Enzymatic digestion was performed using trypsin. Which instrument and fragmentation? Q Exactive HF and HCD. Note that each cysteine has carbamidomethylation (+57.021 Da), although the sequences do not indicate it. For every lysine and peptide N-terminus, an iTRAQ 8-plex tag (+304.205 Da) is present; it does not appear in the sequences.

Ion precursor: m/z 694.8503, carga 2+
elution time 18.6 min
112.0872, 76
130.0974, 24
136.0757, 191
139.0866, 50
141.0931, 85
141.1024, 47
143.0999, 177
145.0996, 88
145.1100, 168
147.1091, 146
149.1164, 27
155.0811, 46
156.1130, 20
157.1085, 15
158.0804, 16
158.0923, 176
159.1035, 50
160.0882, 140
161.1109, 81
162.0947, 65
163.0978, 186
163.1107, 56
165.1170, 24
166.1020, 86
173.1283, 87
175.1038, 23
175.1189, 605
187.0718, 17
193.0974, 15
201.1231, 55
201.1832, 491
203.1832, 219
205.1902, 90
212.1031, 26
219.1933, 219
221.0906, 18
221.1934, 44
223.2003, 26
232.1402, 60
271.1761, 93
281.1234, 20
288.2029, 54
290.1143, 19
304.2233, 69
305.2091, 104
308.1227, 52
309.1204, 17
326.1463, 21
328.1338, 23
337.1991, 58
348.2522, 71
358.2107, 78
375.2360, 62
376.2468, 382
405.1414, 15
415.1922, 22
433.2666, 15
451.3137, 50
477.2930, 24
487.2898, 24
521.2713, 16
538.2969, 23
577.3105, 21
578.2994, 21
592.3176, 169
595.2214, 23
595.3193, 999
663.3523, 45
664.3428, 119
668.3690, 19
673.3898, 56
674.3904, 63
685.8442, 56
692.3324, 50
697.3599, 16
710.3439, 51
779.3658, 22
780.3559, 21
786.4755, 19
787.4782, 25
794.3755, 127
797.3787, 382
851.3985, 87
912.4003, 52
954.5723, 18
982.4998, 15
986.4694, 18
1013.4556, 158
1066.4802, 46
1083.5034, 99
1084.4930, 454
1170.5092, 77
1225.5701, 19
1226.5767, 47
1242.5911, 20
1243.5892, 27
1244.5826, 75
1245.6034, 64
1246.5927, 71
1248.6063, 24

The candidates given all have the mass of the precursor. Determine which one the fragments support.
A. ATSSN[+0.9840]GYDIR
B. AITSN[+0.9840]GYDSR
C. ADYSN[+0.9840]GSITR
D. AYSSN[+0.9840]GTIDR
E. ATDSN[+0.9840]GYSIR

Choice E (ATDSN[+0.9840]GYSIR). Counting the matched b and y ions gives 7 for A, 3 for B, 3 for C, 4 for D and 14 for E.

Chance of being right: 95%
What each peak is:
- y1, 175.1189
- y2, 288.2029
- y3, 375.2360
- y4, 538.2969
- y5, 595.3193
- y6, 710.3439
- y7, 797.3787
- y8, 912.4003
- y9, 1013.4556
- b1, 376.2468
- b2, 477.2930
- b3, 592.3176
- b5, 794.3755
- b6, 851.3985
- y1-H2O, 157.1085
- y1-NH3, 158.0923
- y2-NH3, 271.1761
- y3-NH3, 358.2107
- y4-NH3, 521.2713
- y5-H2O, 577.3105
- y5-NH3, 578.2994
- y6-H2O, 692.3324
- y7-H2O, 779.3658
- y7-NH3, 780.3559
- b8-H2O, 1083.5034
- b8-NH3, 1084.4930
- a1, 348.2522
- p-H2O++, 685.8442
- int SI-CO, 173.1283
- int GY-CO, 193.0974
- int SI, 201.1231
- int GY, 221.0906
- int GYS-H2O, 290.1143
- int GYS, 308.1227
- Imm-R-NH3, 112.0872
- Imm-Y, 136.0757
- whole tag, 305.2091